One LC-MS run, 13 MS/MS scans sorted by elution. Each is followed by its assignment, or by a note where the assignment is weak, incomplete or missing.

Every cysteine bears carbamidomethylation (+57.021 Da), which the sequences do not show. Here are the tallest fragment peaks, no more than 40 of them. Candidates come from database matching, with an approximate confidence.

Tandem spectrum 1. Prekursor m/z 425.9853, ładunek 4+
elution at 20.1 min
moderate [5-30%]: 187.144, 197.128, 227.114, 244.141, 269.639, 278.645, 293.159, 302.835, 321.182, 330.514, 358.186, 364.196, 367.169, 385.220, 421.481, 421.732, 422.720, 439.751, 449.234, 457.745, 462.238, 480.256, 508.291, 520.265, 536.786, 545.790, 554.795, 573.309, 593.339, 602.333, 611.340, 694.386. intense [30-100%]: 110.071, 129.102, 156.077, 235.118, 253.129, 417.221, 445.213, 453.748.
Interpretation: no peptide assigned

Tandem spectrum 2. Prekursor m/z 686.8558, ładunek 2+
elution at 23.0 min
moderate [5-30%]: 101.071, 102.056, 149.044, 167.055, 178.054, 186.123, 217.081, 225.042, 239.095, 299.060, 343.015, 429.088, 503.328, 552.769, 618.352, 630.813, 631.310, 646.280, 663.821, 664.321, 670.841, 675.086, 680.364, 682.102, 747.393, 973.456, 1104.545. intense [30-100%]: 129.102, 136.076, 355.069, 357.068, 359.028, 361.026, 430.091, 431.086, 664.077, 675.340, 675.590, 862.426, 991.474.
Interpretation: none found

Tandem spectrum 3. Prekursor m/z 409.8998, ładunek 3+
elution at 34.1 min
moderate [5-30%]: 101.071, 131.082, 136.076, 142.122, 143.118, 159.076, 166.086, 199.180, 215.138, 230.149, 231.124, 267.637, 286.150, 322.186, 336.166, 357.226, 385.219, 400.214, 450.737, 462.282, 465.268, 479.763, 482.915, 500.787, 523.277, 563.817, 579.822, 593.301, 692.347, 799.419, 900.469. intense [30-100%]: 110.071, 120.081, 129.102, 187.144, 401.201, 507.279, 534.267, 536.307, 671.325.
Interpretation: TLITKHPDRF (confidence 0.90)
Modified residues: none
Calculated mass: 1226.6772 Da
Peak labels: 110.071 H immonium, 120.081 F immonium, 166.086 y1, 187.144 a2, 215.138 b2, 230.149 int TK, 267.637 y4++, 322.186 y2, 336.166 y5++, 400.214 y6++, 450.737 y7++, 507.279 y8++, 534.267 y4, 563.817 y9++, 671.325 y5, 799.419 y6, 900.469 y7

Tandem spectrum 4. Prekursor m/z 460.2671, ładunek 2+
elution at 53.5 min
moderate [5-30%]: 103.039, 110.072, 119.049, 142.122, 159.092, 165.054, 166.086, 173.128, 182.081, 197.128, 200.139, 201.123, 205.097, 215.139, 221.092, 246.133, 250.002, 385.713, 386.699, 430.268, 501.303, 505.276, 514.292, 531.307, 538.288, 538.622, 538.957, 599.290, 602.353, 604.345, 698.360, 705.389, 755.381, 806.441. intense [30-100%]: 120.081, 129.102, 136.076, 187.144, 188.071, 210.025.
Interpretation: ITTVKTAW (confidence 0.98)
Modified residues: none
Calculated mass: 918.5175 Da
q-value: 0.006
Source protein: Peptidyl-prolyl cis-trans isomerase B (PPIB, P23284)
Peak labels: 159.092 W immonium, 187.144 a2, 197.128 b2-H2O, 205.097 y1, 215.139 b2, 505.276 y4, 604.345 y5, 705.389 y6, 806.441 y7

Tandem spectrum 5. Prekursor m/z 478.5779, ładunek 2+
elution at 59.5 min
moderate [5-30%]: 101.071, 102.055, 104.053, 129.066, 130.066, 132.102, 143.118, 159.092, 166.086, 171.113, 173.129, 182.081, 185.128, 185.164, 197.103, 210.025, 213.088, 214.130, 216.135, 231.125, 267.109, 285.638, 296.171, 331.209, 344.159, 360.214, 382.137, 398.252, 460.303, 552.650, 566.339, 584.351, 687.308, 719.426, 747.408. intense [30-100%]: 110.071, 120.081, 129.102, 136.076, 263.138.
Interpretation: unknown

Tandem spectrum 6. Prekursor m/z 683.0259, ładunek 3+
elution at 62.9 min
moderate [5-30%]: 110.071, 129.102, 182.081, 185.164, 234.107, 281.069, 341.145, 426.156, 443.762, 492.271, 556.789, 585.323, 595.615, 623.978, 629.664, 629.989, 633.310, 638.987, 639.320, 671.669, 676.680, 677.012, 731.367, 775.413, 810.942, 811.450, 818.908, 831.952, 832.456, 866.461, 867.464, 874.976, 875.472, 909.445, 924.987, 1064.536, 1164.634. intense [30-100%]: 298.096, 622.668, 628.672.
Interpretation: VLSQRQRDELNRAIADY (confidence 0.60)
Peak labels: 182.081 y1, 185.164 a2, 492.271 b8++, 556.789 b9++, 677.012 prec-H2O+++, 775.413 b13-NH3++, 831.952 b14-NH3++, 832.456 b14-NH3++ 13C, 867.464 b15-NH3++, 909.445 y15-NH3++, 924.987 b16-NH3++, 1064.536 y9

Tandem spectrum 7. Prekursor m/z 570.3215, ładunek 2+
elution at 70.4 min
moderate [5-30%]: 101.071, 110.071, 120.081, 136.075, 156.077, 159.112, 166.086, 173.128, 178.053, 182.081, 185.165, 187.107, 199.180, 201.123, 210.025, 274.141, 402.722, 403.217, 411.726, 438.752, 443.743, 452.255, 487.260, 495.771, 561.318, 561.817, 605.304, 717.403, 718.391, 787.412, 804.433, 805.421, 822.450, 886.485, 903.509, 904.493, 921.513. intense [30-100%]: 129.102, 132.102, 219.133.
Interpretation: QKDHLLSVSL (confidence 0.85)
Modified residues: none
Calculated mass: 1138.6346 Da
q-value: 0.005
Source protein: WD repeat-containing protein 1 (WDR1, O75083)
Peak labels: 101.071 a1, 110.071 H immonium, 132.102 y1, 159.112 int SV-CO, 187.107 int SV, 201.123 y2-H2O, 219.133 y2, 274.141 int SVS, 402.722 b7-H2O++, 403.217 b7-NH3++, 411.726 b7++, 452.255 b8-H2O++, 495.771 b9-H2O++, 561.318 prec-H2O++, 561.817 prec-H2O++ 13C, 605.304 b5-NH3, 717.403 b6-H2O, 718.391 b6-NH3, 804.433 b7-H2O, 805.421 b7-NH3, 822.450 b7, 903.509 b8-H2O, 904.493 b8-NH3, 921.513 b8

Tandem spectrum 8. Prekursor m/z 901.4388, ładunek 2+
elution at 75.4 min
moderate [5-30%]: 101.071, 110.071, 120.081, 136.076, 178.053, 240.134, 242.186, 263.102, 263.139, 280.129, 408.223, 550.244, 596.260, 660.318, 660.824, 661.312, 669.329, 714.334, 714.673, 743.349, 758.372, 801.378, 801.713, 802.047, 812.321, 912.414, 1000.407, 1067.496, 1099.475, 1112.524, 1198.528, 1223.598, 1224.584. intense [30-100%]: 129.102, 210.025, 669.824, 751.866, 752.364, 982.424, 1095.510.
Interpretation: no reliable match

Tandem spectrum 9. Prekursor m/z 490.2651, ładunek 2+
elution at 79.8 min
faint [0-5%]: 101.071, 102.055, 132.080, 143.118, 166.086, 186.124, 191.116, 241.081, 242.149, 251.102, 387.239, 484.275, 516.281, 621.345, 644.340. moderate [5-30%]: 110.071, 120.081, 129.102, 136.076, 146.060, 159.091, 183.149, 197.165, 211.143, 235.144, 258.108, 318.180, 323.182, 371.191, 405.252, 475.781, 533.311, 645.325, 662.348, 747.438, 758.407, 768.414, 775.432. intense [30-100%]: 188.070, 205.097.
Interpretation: KYIQELW (confidence 0.80)
Peak labels: 101.071 Q immonium, 102.055 E immonium, 136.076 Y immonium, 159.091 W immonium, 205.097 y1, 318.180 y2, 371.191 int IQE, 387.239 b3-H2O, 405.252 b3, 484.275 int IQEL, 516.281 b4-NH3, 533.311 b4, 644.340 b5-H2O, 645.325 b5-NH3, 662.348 b5, 747.438 a6, 758.407 b6-NH3, 775.432 b6

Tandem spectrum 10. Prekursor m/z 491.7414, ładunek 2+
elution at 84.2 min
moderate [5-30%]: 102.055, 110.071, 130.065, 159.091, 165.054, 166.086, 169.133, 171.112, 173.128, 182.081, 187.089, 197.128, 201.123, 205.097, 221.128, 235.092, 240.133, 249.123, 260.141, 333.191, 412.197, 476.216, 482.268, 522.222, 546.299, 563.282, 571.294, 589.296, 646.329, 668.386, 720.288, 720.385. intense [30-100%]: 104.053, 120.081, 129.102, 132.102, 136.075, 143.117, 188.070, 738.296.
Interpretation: MMKMESIL (confidence 0.85)
Modified residues: none
Calculated mass: 981.4697 Da
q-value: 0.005
Source protein: WASH complex subunit 4 (WASHC4, Q2M389)
Peak labels: 102.055 E immonium, 104.053 M immonium, 132.102 y1, 235.092 a2, 476.216 int KMES, 522.222 b4, 720.288 b6-H2O, 720.385 y6, 738.296 b6

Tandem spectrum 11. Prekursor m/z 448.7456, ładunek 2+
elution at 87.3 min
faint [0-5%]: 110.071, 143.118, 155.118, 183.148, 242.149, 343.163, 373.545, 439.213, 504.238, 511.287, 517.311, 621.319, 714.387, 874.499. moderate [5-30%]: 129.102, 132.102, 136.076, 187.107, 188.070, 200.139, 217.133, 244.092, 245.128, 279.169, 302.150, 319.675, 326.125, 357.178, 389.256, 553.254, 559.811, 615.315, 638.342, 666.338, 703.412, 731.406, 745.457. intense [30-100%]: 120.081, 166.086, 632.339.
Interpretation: KFLQDVF (confidence 0.95)
Modified residues: none
Calculated mass: 895.4804 Da
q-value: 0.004
Source protein: NCK-interacting protein with SH3 domain (NCKIPSD, Q9NZQ3)
Peak labels: 120.081 F immonium, 166.086 y1, 242.149 int LQ, 244.092 int QD, 343.163 int QDV, 357.178 int LQD, 389.256 b3, 517.311 b4, 615.315 b5-NH3, 621.319 y5, 632.339 b5, 703.412 a6, 714.387 b6-NH3, 731.406 b6

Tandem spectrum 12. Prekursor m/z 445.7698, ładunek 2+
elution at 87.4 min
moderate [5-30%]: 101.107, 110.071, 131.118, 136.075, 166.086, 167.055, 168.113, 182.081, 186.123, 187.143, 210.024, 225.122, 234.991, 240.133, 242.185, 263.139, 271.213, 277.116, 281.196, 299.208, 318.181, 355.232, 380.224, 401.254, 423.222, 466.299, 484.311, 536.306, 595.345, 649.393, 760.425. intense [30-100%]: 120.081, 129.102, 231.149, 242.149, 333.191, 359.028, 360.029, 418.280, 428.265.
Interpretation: IQLLKEF (confidence 0.80)
Peak labels: 101.107 K immonium, 120.081 F immonium, 166.086 y1, 225.122 b2-NH3, 242.149 b2, 277.116 y2-H2O, 355.232 b3, 380.224 y6-H2O++, 423.222 y3, 484.311 int LLKE, 536.306 y4, 649.393 y5, 760.425 y6-NH3

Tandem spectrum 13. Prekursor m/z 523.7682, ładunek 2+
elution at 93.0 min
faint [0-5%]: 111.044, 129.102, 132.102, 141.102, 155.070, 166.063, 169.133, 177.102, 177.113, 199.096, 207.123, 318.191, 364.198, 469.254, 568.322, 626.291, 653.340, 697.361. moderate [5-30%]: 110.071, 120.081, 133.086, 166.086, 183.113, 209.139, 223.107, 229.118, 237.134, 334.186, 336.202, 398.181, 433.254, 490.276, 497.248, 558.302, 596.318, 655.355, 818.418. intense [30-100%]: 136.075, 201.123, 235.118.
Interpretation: DLYPHVVGF (confidence 0.98)
Modified residues: none
Calculated mass: 1045.5233 Da
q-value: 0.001
Source protein: Rho GTPase-activating protein 1 (ARHGAP1, Q07960)
Peak labels: 110.071 H immonium, 120.081 F immonium, 136.075 Y immonium, 166.086 y1, 201.123 a2, 207.123 int PH-CO, 209.139 int HV-CO, 223.107 y2, 229.118 b2, 235.118 int PH, 237.134 int HV, 334.186 int PHV, 336.202 int HVV, 398.181 int YPH, 433.254 int PHVV, 490.276 int PHVVG, 497.248 int YPHV, 558.302 y5, 626.291 b5, 655.355 y6, 818.418 y7

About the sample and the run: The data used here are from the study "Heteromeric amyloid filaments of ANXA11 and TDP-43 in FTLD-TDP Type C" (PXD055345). Organism(s): Homo sapiens. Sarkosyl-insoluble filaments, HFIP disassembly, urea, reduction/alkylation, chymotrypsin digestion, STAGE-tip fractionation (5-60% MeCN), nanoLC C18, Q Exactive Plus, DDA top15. Experimental condition: material: prefrontal cortex, sarkosyl-insoluble filament extract; clinical group: FTLD-TDP type C; extract: sarkosyl-insoluble, chymotrypsin digest; fraction: 4. Digestion of the proteins employed chymotrypsin. Note that the data were acquired on Q Exactive Plus with HCD fragmentation.